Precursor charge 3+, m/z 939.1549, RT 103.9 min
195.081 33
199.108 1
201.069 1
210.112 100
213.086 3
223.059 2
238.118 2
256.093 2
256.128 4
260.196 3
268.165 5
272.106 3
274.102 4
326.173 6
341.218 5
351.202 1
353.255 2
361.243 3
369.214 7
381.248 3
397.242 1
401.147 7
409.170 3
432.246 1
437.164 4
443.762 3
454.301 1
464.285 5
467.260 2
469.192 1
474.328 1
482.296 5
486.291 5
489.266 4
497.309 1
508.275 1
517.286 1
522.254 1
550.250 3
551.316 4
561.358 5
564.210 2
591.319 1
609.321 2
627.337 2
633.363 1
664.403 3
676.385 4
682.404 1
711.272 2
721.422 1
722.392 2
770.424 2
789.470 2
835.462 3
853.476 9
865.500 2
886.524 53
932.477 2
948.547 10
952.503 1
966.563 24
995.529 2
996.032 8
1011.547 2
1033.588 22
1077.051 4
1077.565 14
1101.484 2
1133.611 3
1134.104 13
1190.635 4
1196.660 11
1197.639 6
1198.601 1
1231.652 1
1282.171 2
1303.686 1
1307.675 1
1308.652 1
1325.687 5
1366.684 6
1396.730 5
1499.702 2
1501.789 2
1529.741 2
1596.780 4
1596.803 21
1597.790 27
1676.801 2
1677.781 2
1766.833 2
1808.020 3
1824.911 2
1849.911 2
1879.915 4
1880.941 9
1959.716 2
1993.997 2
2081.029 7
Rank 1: ASDYIIYSVEAAVIDRVVAQYGPSTK (prob. 90%)
Mods: none; Formula: C127H199N31O41; Intensity explained: 5%; Bond coverage: 7 of 25; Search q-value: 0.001; Stretches of unproven order: A1-D3, S8-Y21, P23-K26
Interpreted peaks:
- y20(2+), 1077.051
- b3, 274.102
- b4, 437.164
- y5, 489.266
- a4, 409.170
- y21(2+), 1133.611
- b5, 550.250
- y19(2+), 995.529
- y9-H2O, 932.477
- b3-H2O, 256.093
- a5, 522.254
- y4, 432.246

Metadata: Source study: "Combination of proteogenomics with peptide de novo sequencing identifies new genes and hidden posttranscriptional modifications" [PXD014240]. The specimen is from Sordaria macrospora. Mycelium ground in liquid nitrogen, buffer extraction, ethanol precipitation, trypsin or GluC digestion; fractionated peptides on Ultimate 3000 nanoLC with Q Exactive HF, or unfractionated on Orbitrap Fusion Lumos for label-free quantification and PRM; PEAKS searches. The digestion used trypsin.